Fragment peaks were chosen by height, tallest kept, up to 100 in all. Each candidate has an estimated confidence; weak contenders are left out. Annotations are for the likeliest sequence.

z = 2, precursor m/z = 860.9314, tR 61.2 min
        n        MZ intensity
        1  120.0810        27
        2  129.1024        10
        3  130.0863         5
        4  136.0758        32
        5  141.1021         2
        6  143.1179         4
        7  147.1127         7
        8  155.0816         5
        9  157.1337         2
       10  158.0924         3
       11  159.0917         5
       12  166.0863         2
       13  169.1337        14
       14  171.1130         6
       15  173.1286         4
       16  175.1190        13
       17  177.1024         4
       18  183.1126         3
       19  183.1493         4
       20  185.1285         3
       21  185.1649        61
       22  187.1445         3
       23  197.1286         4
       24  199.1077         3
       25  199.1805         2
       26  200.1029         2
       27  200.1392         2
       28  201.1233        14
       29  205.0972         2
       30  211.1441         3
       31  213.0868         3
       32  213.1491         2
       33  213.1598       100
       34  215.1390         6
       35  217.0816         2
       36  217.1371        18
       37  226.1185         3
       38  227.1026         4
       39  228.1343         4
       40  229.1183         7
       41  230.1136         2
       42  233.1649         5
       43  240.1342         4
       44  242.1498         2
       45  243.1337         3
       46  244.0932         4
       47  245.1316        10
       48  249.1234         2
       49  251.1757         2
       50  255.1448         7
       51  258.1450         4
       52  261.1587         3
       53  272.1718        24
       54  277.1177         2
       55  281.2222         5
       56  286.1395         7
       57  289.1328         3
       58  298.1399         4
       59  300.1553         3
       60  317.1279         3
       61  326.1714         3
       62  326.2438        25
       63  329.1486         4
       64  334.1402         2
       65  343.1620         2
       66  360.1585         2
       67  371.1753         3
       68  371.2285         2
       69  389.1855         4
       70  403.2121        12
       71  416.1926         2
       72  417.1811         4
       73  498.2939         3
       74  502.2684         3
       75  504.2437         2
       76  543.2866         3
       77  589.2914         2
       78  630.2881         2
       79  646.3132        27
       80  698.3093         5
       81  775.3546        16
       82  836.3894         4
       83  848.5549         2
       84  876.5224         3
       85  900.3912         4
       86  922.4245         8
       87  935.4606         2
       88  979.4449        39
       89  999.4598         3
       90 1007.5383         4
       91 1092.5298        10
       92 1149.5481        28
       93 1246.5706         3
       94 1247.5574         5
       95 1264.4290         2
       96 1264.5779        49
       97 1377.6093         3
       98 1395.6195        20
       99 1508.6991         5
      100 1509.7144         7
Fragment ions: 120.0810 (imm. F); 143.1179 (internal-GL-CO); 158.0924 (y1-NH3); 159.0917 (imm. W); 171.1130 (internal-GL); 175.1190 (y1); 177.1024 (internal-GF-CO); 185.1649 (a2); 205.0972 (internal-GF); 213.1598 (b2); 217.1371 (internal-IM-CO); 228.1343 (internal-GLG); 245.1316 (internal-IM); 249.1234 (internal-FE-CO); 255.1448 (y2-NH3); 272.1718 (y2); 277.1177 (internal-FE); 286.1395 (internal-N(deam)GL); 326.2438 (b3); 334.1402 (internal-GFE); 343.1620 (internal-N(deam)GLG); 360.1585 (internal-IMN(deam)); 403.2121 (y3); 417.1811 (internal-IMN(deam)G); 589.2914 (y4); 646.3132 (y5); 698.3093 (y12++); 775.3546 (y6); 922.4245 (y7); 979.4449 (y8); 1092.5298 (y9); 1149.5481 (y10); 1246.5706 (y11-H2O); 1247.5574 (y11-NH3); 1264.5779 (y11); 1377.6093 (y12-H2O); 1395.6195 (y12); 1508.6991 (y13); 1509.7144 (y13 isotope)
Proposed peptide: LVIMN(deam)GLGFEGWMPR
Match probability: 99%
Formula: C79H121N19O20S2; Monoisotopic mass: 1719.8477 Da; Source protein: Periplasmic solute binding protein (VSAL_I1972, B6EH75); Protein positions: 78-92; Protein's organism: Aliivibrio salmonicida; Order not shown by the fragments: L1-V2

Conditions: Origin (species): Aliivibrio salmonicida LFI1238. The sample: strain: LFI1238; medium: minimal medium with 1% beta-chitin as sole carbon source; time: mid-exponential phase. Enzyme used for proteolysis: trypsin. The mass spectrometer used was Q Exactive, with HCD as the fragmentation method.